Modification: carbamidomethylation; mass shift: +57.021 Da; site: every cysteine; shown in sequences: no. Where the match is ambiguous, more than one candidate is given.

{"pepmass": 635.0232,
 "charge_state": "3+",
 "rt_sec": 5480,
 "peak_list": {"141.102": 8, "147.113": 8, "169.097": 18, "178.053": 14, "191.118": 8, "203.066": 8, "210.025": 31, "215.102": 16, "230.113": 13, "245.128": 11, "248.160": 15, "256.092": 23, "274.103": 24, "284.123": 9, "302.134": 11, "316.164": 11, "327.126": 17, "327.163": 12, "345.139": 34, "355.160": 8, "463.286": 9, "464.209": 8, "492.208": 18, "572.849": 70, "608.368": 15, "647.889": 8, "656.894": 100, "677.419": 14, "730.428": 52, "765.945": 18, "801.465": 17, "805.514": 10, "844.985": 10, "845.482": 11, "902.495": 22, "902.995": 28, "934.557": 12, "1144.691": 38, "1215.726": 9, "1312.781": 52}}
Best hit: VN[+0.9840]SAAFPAPIEKTISKTK
Probability correct: 99%
Elemental formula: C86H143N21O27; Monoisotopic mass: 1902.0462 Da; Intensity explained: 87%; Cleavages seen: 14 of 17; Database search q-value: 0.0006; Order taken from the database: P9-I10, T13-I14, S15-K16
Labelled peaks: int(PA-CO) at 141.102, y(1)+ at 147.113, int(PA) at 169.097, int(N[+0.9840]S) at 203.066, b(2)+ at 215.102, int(SAA) at 230.113, int(FP) at 245.128, y(2)+ at 248.160, int(N[+0.9840]SA-H2O) at 256.092, int(N[+0.9840]SA) at 274.103, b(3)-H2O+ at 284.123, b(3)+ at 302.134, int(AFP) at 316.164, int(N[+0.9840]SAA) at 345.139, b(4)-H2O+ at 355.160, y(4)+ at 463.286, y(10)++ at 572.849, y(11)++ at 608.368, y(12)-H2O++ at 647.889, y(12)++ at 656.894, y(6)+ at 677.419, y(13)++ at 730.428, y(14)++ at 765.945, y(15)++ at 801.465, y(7)+ at 805.514, y(16)++ at 844.985, y(16)++ iso1 at 845.482, y(17)++ at 902.495, y(17)++ iso1 at 902.995, y(8)+ at 934.557, y(10)+ at 1144.691, y(11)+ at 1215.726, y(12)+ at 1312.781

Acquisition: Species in the dataset: Homo sapiens and Mus musculus. Protease used: trypsin. These spectra were measured on Q Exactive.